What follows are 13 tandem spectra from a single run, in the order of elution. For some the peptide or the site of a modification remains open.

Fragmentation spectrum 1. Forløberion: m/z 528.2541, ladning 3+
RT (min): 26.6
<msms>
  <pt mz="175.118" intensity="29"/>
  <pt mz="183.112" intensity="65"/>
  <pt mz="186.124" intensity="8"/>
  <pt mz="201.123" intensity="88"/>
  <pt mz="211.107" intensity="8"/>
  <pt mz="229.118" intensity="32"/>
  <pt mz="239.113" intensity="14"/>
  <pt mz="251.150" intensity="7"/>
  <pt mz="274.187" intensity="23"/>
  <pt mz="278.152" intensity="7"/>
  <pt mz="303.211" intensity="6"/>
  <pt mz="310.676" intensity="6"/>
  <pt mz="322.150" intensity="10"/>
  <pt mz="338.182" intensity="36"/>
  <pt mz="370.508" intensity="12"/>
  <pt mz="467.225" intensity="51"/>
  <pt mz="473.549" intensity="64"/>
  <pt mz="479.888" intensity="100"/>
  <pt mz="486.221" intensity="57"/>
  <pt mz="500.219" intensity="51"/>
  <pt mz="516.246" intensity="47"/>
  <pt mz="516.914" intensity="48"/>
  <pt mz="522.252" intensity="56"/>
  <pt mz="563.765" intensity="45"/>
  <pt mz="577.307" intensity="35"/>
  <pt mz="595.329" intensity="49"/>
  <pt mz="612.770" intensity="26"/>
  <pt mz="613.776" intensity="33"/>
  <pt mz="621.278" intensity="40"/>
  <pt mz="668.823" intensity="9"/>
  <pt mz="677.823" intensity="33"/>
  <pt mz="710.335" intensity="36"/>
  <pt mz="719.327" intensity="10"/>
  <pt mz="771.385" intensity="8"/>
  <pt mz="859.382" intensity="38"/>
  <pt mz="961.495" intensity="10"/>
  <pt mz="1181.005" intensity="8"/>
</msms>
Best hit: EVLDKHIDEYRK with a calcium ion in place of two protons (+37.947 Da); the site is not settled
Reliability: 40%
Other contenders: another sequence or form (prob. 60%)
Annotation:
a2: 201.123
b2-H2O: 211.107
b2: 229.118
y2: 303.211
prec-H2O+++: 522.252
y8++: 563.765
y4-H2O: 577.307
y9-NH3++: 612.770
y9++: 621.278
y10-H2O++: 668.823
y10++: 677.823

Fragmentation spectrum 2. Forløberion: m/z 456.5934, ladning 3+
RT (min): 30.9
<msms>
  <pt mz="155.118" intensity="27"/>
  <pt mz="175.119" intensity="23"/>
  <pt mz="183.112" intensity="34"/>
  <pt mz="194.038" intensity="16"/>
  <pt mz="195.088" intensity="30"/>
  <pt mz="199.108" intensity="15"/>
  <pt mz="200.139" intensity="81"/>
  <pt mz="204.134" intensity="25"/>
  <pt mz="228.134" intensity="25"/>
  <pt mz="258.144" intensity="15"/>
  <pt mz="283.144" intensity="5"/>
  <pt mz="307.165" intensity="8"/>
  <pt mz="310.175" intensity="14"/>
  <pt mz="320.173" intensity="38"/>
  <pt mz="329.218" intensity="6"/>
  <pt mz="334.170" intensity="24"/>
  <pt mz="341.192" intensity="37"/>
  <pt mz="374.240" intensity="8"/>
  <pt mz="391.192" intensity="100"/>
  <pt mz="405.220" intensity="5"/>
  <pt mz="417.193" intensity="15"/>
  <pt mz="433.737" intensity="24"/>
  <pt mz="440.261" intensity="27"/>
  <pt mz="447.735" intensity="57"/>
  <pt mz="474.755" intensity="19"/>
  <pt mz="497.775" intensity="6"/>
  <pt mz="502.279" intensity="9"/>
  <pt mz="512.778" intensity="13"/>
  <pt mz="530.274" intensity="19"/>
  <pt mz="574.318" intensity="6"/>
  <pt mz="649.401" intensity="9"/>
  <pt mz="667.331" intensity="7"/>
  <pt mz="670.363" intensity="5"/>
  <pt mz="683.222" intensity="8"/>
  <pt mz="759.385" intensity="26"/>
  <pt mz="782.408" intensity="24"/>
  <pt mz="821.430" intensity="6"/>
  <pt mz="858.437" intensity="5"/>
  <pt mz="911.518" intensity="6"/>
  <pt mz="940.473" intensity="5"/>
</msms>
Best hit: MRELHNLVVQK with an M+1 precursor
Reliability: 99%
Calculated mass: 1365.7551 Da | Cleavages seen: 6 of 10 | Order not shown by the fragments: M1-E3, V9-K11
Annotation:
y2-NH3: 258.144
b5++: 334.170
y3: 374.240
b6++: 391.192
b3: 417.193
b7++: 447.735
a4: 502.279
b4: 530.274
b5: 667.331

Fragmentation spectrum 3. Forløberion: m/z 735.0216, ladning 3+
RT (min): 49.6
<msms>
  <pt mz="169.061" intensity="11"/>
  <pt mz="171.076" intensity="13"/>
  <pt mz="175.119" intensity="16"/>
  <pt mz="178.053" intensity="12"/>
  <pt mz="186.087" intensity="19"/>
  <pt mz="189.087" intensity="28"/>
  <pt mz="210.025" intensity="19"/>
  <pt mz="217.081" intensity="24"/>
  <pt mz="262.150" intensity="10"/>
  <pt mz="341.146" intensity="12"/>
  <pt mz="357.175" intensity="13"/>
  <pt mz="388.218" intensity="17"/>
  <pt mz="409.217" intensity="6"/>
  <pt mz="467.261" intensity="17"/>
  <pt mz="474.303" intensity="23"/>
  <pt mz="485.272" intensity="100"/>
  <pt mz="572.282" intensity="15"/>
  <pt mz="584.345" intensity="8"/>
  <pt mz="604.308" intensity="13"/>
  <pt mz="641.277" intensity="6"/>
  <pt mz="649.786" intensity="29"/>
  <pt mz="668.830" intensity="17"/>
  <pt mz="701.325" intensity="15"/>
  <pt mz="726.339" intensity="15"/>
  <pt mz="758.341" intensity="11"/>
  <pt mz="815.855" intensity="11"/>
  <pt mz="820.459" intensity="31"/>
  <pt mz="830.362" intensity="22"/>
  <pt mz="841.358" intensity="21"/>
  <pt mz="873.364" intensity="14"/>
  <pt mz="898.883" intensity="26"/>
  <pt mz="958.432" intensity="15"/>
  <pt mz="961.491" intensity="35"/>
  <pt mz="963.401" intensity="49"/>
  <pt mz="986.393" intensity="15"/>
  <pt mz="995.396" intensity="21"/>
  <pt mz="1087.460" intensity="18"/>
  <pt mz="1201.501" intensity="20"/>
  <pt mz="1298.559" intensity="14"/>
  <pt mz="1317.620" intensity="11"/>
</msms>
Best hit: ANSQDMETFKTEVHVPPGSK with an M+1 precursor
Reliability: 90%
Calculated mass: 2201.0423 Da | Cleavages seen: 5 of 19 | Order not shown by the fragments: A1-N2, S3-E12, V13-H14, P17-K20
Annotation:
b2-NH3: 169.061
b2: 186.087
y4: 388.218
y5-H2O: 467.261
y5: 485.272
y6: 584.345
y8: 820.459

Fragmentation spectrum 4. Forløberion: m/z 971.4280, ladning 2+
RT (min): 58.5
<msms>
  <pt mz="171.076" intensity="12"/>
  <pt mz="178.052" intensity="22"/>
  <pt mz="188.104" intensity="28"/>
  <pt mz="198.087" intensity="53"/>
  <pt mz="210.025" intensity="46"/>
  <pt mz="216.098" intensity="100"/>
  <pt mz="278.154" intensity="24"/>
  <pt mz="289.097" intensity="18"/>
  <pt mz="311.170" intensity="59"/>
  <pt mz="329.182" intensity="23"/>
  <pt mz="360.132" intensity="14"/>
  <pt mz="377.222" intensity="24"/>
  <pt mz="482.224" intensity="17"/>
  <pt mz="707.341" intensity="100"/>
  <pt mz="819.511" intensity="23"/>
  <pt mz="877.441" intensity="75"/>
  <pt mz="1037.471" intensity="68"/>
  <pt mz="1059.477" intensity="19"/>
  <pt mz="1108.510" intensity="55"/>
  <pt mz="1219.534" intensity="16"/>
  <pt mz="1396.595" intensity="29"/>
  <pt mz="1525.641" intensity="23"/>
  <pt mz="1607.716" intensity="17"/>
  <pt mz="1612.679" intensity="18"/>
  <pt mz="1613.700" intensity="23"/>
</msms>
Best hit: NTISEC[Carbamidomethyl]QAC[Carbamidomethyl]GLGGSEVMK with an M+1 precursor
Reliability: 99%
Calculated mass: 1939.8438 Da | Cleavages seen: 10 of 17 | Order not shown by the fragments: N1-T2, C6-Q7, G10-L11, G12-E15, M17-K18
Annotation:
a2: 188.104
b2-H2O: 198.087
b2: 216.098
y2: 278.154
internal C[Carbamidomethyl]Q: 289.097
b3-H2O: 311.170
b3: 329.182
internal C[Carbamidomethyl]QA: 360.132
y3: 377.222
y7: 707.341
y9: 877.441
y10: 1037.471
y11: 1108.510
y12-NH3: 1219.534
y13: 1396.595
y14: 1525.641
y15: 1612.679

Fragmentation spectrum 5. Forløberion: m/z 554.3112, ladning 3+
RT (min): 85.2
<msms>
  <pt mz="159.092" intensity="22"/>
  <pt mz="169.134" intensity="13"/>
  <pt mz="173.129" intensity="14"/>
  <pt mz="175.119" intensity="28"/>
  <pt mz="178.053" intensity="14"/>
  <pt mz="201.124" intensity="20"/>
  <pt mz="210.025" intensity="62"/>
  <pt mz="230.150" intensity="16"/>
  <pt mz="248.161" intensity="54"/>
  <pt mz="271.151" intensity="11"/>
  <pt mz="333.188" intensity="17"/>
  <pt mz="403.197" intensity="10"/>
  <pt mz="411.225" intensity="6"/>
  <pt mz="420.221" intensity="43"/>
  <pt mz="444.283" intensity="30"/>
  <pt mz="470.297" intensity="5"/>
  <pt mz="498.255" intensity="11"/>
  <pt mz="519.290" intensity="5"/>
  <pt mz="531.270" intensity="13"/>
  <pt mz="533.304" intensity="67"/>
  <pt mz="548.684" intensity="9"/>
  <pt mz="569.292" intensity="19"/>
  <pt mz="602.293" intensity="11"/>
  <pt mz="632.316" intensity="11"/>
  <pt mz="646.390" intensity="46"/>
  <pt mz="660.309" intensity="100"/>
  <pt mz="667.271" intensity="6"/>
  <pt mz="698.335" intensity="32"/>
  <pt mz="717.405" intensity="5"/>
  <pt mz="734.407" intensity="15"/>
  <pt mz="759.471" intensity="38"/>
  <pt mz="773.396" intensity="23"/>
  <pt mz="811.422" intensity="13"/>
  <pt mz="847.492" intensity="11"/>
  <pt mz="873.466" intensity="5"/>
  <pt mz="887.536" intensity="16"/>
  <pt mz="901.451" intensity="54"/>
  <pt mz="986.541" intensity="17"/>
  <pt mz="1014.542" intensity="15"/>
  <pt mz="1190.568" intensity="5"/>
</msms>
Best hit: RNPYEIQLLLSGTR with an M+1 precursor
Reliability: 99%
Calculated mass: 1658.9104 Da | Cleavages seen: 10 of 13 | Order not shown by the fragments: R1-N2, P3-Y4, G12-T13
Annotation:
internal LS-CO: 173.129
y1: 175.119
internal LS: 201.124
b2: 271.151
y3: 333.188
y4-NH3: 403.197
y4: 420.221
b4: 531.270
y5: 533.304
a5: 632.316
y6: 646.390
b5: 660.309
b13-H2O++: 734.407
y7: 759.471
b6: 773.396
y8: 887.536
b7: 901.451
a8: 986.541
b8: 1014.542

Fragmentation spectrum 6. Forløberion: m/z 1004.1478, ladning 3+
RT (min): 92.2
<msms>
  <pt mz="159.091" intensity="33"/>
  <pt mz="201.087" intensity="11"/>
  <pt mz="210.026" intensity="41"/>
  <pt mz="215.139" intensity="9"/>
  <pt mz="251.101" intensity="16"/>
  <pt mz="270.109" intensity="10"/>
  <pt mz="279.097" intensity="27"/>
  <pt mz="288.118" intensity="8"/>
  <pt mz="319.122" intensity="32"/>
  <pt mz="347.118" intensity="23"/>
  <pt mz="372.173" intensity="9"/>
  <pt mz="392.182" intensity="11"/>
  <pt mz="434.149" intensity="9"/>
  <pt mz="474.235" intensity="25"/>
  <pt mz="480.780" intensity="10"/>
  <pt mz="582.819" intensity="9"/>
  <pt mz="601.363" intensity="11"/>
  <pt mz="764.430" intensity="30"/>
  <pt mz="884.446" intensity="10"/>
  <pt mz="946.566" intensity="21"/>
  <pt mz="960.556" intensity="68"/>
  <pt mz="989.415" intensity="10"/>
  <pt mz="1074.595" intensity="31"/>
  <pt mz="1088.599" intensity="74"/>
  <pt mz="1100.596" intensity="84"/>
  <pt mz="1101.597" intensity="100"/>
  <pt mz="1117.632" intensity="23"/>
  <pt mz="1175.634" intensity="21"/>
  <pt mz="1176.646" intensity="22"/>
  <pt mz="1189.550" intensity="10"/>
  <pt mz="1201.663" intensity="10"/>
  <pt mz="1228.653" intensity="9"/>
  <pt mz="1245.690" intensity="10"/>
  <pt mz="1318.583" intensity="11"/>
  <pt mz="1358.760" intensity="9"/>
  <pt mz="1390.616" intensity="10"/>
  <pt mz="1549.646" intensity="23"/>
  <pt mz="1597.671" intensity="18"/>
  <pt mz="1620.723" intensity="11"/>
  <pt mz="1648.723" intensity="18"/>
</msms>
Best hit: AESLTASDREEEAC[Carbamidomethyl]VWTNPVYNIQVK with an M+1 precursor
Reliability: 90%
Calculated mass: 3008.4186 Da | Cleavages seen: 11 of 25 | Order not shown by the fragments: A1-E2, L4-E11, A13-C14, P19-V20, N22-K26
Annotation:
W immonium: 159.091
b2: 201.087
b3-H2O: 270.109
b3: 288.118
internal NPVY: 474.235
y8++: 480.780
y5: 601.363
y6: 764.430
y8: 960.556
y9: 1074.595
y10: 1175.634
y10 iso1: 1176.646
b11: 1189.550
b12: 1318.583
b14: 1549.646
a15: 1620.723
b15: 1648.723

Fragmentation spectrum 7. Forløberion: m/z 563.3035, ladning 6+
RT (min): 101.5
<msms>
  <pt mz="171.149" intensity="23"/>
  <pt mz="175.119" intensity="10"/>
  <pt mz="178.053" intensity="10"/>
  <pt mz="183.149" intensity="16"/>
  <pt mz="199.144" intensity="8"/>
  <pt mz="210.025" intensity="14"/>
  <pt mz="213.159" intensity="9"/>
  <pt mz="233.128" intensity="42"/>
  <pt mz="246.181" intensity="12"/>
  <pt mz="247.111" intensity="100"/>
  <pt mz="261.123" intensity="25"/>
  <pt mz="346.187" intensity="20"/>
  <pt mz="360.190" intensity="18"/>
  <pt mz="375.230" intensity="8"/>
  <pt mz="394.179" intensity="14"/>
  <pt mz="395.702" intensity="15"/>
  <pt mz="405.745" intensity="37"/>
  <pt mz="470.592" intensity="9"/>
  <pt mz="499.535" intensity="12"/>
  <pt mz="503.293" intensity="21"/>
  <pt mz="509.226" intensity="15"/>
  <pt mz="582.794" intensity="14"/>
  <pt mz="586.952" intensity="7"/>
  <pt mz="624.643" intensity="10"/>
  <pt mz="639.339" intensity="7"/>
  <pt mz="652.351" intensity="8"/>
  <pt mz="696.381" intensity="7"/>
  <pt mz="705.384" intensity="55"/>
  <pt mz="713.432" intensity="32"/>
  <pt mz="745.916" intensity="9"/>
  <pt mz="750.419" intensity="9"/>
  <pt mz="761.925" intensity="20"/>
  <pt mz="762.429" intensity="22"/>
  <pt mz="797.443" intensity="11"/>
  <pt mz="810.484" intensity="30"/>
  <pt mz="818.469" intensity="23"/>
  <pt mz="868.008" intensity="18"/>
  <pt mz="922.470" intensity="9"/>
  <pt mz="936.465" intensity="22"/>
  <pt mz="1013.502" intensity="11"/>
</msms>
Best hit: HYAHPIAMDSLLTGHGGLPGISGAPLPPIQTVR with an M+1 precursor
Reliability: 90%
Calculated mass: 3372.7765 Da | Cleavages seen: 11 of 32 | Order not shown by the fragments: H1-H4, P5-I6, M8-G17, P19-G20, I21-L26, P28-I29, T31-V32
Annotation:
y1: 175.119
b6++: 360.190
y3: 375.230
b7++: 395.702
y7++: 405.745
y4: 503.293
b4: 509.226
b17+++: 586.952
b18+++: 624.643
y6: 713.432
y7: 810.484
b18++: 936.465
b20++: 1013.502

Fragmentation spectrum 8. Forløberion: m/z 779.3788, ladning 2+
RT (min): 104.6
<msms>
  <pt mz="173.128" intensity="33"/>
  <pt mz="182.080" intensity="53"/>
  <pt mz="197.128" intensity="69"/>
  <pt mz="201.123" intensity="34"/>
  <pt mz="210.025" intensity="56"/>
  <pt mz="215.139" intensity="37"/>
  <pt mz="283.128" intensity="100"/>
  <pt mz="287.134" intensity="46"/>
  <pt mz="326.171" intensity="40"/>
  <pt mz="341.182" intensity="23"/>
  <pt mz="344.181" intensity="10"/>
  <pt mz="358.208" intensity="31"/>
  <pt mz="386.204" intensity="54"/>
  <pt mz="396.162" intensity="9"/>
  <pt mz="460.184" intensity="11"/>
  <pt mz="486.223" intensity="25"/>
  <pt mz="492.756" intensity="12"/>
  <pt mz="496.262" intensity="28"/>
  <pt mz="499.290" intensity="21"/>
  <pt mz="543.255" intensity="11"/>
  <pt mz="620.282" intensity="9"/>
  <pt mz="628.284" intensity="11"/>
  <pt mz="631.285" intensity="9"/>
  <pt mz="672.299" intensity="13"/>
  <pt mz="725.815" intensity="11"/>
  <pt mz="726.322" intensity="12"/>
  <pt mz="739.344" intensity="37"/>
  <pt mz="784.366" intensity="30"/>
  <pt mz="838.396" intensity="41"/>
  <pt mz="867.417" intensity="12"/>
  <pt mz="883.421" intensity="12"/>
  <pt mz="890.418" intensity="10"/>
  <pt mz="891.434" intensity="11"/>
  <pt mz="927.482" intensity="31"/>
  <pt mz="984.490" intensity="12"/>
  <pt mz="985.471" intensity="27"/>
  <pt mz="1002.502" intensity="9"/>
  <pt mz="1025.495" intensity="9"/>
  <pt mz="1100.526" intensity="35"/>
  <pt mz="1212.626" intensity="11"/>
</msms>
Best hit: ATNVLSDTTVAAMTY
Reliability: 90%
Calculated mass: 1556.7392 Da | Precursor mass error: +2.5 ppm | Cleavages seen: 6 of 14 | Specificity: one end was not made by the enzyme | Order not shown by the fragments: A1-N3, S6-V10, A11-M13
Annotation:
y1: 182.080
y2: 283.128
b3: 287.134
a4: 358.208
b4: 386.204
y3-H2O: 396.162
b5: 499.290
b10-H2O: 984.490
b10-NH3: 985.471
b10: 1002.502

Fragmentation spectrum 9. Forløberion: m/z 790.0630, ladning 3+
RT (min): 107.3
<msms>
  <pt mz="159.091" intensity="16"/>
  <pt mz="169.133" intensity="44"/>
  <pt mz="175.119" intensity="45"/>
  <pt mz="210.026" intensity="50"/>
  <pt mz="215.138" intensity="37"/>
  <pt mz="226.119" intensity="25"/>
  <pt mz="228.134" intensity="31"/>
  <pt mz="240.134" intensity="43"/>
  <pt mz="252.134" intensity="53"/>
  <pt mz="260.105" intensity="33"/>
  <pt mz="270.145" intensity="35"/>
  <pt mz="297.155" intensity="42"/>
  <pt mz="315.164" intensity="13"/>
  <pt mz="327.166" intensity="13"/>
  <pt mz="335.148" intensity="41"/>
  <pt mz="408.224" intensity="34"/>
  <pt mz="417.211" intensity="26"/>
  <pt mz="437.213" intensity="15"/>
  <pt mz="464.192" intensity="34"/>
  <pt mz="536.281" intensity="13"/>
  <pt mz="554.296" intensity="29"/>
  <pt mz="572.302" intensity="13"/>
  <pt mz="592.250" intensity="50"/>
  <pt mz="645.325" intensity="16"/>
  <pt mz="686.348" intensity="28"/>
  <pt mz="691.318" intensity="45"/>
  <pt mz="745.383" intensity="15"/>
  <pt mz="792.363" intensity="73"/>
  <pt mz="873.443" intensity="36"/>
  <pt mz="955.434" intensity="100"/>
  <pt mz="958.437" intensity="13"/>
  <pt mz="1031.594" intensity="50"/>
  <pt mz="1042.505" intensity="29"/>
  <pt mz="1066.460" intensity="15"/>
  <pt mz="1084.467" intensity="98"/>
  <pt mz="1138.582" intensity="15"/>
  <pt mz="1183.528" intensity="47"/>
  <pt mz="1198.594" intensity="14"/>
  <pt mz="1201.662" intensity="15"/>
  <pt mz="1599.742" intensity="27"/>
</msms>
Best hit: ASVQSVPVPATFVEYTVQEC[Carbamidomethyl]R with an M+1 precursor
Reliability: 99%
Calculated mass: 2366.1576 Da | Cleavages seen: 11 of 20 | Order not shown by the fragments: A1-V6, P7-V8, P9-F12
Annotation:
y1: 175.119
internal VQ: 228.134
b3-H2O: 240.134
internal PAT-H2O: 252.134
internal PAT: 270.145
internal SVQ-H2O: 297.155
internal SVQ: 315.164
y2: 335.148
internal PATF: 417.211
y3: 464.192
b6-H2O: 554.296
b6: 572.302
y4: 592.250
internal PATFVE: 645.325
y5: 691.318
y6: 792.363
y7: 955.434
y8-H2O: 1066.460
y8: 1084.467
y9: 1183.528
y13: 1599.742

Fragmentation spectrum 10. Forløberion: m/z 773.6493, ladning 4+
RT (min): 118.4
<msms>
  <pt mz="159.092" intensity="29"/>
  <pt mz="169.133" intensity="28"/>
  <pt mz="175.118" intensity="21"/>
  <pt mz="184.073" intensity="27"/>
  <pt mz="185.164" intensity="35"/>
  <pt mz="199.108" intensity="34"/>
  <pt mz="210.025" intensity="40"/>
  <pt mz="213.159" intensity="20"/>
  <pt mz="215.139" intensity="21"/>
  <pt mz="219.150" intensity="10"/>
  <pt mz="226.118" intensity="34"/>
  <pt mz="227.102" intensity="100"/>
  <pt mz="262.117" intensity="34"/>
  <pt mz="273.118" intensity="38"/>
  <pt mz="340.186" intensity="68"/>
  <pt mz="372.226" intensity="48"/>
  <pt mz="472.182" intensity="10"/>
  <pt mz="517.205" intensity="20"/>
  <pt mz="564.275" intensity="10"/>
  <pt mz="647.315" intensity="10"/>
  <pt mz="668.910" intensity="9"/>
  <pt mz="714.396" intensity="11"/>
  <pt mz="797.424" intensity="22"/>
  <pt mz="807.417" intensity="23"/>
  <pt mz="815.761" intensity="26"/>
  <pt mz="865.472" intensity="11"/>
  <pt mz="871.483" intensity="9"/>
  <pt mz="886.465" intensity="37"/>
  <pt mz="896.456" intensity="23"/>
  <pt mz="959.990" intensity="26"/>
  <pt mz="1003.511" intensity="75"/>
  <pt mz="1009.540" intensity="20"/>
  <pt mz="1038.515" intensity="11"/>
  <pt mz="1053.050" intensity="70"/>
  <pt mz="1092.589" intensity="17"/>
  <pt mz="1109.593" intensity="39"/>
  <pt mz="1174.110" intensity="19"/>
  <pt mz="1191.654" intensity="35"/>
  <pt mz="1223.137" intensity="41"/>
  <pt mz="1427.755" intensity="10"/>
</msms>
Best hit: SGQFNLPEIVSFGTWHVVTRFQSTPQK with an M+1 precursor
Reliability: 98%
Calculated mass: 3089.5723 Da | Cleavages seen: 13 of 26 | Order not shown by the fragments: S1-Q3, F4-L6, G13-T14, H16-V17, T19-T24, P25-K27
Annotation:
W immonium: 159.092
internal IV-CO: 185.164
internal TP: 199.108
internal IV: 213.159
internal PQ: 226.118
internal PE: 227.102
internal FN: 262.117
b3: 273.118
internal LPE: 340.186
y3: 372.226
b5-NH3: 517.205
b6: 647.315
y12++: 714.396
y13++: 807.417
y15++: 886.465
y16++: 959.990
y17++: 1003.511
y18++: 1053.050
y9: 1092.589
y19++: 1109.593
y20++: 1174.110
y10: 1191.654
y12: 1427.755

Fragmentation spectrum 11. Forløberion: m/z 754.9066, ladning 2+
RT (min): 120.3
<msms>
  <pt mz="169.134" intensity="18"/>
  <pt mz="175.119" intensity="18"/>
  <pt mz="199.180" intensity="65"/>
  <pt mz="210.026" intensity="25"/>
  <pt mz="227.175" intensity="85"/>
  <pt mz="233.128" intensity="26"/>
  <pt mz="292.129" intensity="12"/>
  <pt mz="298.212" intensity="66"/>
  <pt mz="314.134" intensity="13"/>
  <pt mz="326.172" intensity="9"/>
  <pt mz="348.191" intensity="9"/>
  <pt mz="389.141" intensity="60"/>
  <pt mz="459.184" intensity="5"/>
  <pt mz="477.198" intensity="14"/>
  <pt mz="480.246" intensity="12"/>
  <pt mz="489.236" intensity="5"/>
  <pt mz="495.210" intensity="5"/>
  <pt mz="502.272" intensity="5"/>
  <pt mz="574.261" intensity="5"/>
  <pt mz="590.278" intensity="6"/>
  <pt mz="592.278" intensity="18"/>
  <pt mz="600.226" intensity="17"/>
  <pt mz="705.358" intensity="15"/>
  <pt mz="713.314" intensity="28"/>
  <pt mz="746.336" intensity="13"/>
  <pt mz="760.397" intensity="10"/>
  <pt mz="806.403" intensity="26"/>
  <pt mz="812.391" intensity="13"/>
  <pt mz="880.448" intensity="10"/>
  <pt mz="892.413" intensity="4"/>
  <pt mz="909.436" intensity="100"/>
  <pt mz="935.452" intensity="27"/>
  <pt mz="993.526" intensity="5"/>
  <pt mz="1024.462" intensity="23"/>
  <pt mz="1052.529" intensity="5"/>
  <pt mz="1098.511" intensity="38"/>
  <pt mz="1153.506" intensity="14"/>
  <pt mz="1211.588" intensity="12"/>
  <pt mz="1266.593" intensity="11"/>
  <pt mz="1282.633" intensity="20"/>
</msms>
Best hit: LLALYETIS[Formyl]QAMK
Reliability: 80%
Other contenders: another sequence or form (prob. 20%)
Annotation:
a2: 199.180
b2: 227.175
b3: 298.212
internal ALY: 348.191
y5-H2O: 574.261
y5: 592.278
y6: 705.358
y7: 806.403
y8: 935.452
y9: 1098.511
y10: 1211.588
y11: 1282.633

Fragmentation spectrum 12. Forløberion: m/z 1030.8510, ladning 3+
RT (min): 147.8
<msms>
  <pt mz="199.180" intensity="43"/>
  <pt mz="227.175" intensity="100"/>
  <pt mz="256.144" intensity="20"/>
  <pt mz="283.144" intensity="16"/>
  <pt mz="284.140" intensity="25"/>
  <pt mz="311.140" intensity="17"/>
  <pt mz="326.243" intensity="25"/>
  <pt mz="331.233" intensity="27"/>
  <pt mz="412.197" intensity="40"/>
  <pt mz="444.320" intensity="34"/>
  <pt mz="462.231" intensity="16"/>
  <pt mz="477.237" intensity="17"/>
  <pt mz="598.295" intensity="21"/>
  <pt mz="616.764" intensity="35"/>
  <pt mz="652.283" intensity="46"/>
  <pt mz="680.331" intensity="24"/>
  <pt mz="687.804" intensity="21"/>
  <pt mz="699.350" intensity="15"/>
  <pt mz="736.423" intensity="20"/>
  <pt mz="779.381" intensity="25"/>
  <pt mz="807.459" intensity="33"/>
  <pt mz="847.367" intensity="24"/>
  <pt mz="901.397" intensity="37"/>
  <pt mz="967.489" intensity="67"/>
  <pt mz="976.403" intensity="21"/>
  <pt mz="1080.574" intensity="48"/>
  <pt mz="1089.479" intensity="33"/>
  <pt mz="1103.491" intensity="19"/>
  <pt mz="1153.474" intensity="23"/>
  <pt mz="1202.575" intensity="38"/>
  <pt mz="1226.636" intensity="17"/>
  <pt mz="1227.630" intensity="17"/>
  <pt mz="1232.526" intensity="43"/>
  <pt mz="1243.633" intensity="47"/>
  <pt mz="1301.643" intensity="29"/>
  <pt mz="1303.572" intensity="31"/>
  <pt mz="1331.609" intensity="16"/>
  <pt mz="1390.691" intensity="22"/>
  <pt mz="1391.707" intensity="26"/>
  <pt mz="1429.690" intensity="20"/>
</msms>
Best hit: LLVPYSHITSDMAEAAFYLC[Carbamidomethyl]AYELAIK with an M+1 precursor
Reliability: 90%
Calculated mass: 3088.5290 Da | Cleavages seen: 12 of 26 | Order not shown by the fragments: P4-D11, M12-E14, Y22-E23, A25-K27
Annotation:
a2: 199.180
b2: 227.175
internal FY-CO: 283.144
internal FY: 311.140
b3: 326.243
y3: 331.233
y4: 444.320
internal PYSHI: 598.295
y6: 736.423
b14++: 779.381
y7: 807.459
y8: 967.489
y9: 1080.574
b11: 1226.636
b11 iso1: 1227.630
y10: 1243.633
y11: 1390.691

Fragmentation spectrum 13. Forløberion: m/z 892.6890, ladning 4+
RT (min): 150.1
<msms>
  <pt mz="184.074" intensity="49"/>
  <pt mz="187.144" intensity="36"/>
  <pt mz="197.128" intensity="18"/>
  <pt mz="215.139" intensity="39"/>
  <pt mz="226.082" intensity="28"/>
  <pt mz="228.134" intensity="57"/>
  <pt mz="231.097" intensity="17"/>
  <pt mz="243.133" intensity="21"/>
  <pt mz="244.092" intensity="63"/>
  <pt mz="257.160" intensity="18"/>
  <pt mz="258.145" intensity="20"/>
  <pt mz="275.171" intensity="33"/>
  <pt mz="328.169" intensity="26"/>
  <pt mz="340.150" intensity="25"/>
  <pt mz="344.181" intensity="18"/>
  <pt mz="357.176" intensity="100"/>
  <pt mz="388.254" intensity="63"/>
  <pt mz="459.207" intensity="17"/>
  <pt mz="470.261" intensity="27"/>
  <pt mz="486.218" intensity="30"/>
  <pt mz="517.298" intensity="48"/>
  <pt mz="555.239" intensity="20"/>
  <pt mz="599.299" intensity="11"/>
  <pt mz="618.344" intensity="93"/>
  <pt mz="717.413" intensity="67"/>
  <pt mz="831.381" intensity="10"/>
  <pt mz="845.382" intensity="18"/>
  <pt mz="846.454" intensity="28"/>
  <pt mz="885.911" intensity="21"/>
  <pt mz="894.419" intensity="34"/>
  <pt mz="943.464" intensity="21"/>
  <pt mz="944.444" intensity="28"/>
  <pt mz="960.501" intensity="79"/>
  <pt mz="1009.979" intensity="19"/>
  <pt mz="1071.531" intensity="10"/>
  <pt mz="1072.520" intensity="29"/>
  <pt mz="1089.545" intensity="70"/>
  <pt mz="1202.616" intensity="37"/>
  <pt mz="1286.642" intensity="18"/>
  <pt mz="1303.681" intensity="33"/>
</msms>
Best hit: INELEGNSEGSDDSKIVVMMITLENEVTELQK with an M+3 precursor
Reliability: 65%
Other contenders: INELEGN[Deamidated]SEGSDDSKIVVMMITLENEVTELQK with an M+2 precursor (prob. 25%)
Either deamidation, or the instrument picked a heavier isotope.
Annotation for the first candidate:
internal IT-CO: 187.144
internal IT-H2O: 197.128
internal IT: 215.139
internal NE-H2O: 226.082
b2: 228.134
internal TE: 231.097
internal EL: 243.133
internal NE: 244.092
y2-H2O: 257.160
y2-NH3: 258.145
y2: 275.171
b3-NH3: 340.150
internal TLE: 344.181
b3: 357.176
y3: 388.254
internal EVTE: 459.207
b4: 470.261
internal NELE: 486.218
y4: 517.298
b5: 599.299
y5: 618.344
y6: 717.413
y7: 846.454
b17-NH3++: 885.911
b17++: 894.419
y8-NH3: 943.464
y8: 960.501
y9-H2O: 1071.531
y9-NH3: 1072.520
y9: 1089.545
y10: 1202.616
y11-NH3: 1286.642
y11: 1303.681

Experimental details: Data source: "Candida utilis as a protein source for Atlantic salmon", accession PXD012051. The sample was obtained from Salmo salar. Plasma diluted to 40 µg protein, in-solution trypsin digestion, ZipTip C18 cleanup; nanoLC on 50 cm Acclaim PepMap C18 coupled to Q Exactive, DDA top-10 HCD, label-free MS1 quantification with MaxQuant. Sample conditions: material: blood plasma. Enzyme: trypsin. The instrument in this experiment was Q Exactive.